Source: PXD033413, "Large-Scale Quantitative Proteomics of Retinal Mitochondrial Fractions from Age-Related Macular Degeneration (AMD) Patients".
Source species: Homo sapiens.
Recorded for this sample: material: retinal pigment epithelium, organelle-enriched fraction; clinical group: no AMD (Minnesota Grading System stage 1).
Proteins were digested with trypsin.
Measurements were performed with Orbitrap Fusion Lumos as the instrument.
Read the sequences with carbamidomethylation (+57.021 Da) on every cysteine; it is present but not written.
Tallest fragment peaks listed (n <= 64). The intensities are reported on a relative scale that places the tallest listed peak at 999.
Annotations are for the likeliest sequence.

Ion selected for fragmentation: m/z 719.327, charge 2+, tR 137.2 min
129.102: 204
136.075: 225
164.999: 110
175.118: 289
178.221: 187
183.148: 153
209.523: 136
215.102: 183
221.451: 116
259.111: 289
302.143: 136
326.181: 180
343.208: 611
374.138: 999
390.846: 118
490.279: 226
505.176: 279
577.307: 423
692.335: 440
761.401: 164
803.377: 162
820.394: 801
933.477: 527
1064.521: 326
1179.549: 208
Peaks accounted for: 175.12 (y1), 343.21 (y3), 490.28 (y4), 577.31 (y5), 692.34 (y6), 820.39 (y7), 933.48 (y8), 1064.52 (y9), 1179.55 (y10), 259.11 (b2), 374.14 (b3), 505.18 (b4), 326.18 (y3-NH3), 803.38 (y7-NH3), 215.10 (int. VD)
Best match: (fo)-MVDMLQDSFPAR (confidence 85%)
PTMs: formylation on the N-terminus
Formula: C61H96N16O20S2
Backbone bonds with an ion: 9 of 11
Species: Homo sapiens